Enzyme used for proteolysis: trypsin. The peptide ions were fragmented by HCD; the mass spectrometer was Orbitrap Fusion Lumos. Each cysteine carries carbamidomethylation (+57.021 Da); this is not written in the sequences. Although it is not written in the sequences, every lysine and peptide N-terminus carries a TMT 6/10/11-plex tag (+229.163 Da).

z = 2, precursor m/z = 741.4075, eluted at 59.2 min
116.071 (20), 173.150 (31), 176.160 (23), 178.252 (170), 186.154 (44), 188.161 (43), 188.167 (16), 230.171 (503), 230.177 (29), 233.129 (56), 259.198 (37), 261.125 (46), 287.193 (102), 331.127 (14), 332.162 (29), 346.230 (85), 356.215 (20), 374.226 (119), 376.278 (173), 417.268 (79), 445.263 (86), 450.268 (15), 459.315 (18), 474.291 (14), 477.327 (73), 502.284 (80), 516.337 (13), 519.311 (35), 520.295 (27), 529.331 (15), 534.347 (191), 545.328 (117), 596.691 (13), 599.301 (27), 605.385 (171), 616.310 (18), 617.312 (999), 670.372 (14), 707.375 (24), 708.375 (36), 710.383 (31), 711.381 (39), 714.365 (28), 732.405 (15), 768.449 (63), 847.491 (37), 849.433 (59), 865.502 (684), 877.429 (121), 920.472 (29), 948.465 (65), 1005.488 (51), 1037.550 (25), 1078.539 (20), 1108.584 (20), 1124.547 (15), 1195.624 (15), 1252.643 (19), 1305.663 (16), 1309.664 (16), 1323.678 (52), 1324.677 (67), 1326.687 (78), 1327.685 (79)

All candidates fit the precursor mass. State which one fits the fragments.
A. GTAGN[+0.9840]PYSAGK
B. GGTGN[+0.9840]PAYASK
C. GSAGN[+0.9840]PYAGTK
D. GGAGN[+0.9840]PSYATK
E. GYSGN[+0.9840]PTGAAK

GSAGN[+0.9840]PYAGTK (C).

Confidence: 99%
Fragment ions: y1 +K (376.278), y2 +T (477.327), y3 +G (534.347), y4 +A (605.385), y5 +Y (768.449), y6 +P (865.502), y8 +GN[+0.9840] (1037.550), y9 +A (1108.584), y10 +S (1195.624), b1 +G (287.193), b2 +S (374.226), b3 +A (445.263), b4 +G (502.284), b5 +N[+0.9840] (617.312), b6 +P (714.365), b7 +Y (877.429), b8 +A (948.465), b9 +G (1005.488), y2-H2O (459.315), y3-H2O (516.337), y6-H2O (847.491), b2-H2O (356.215), b5-H2O (599.301), a1 (259.198), a2 (346.230), a3 (417.268), a4 (474.291), a7 (849.433), a8 (920.472), prec-H2O++ (732.405), internal PY-CO (233.129), internal PY (261.125), internal SAGN[+0.9840] (331.127), internal PYA (332.162), cleaved tag (230.171)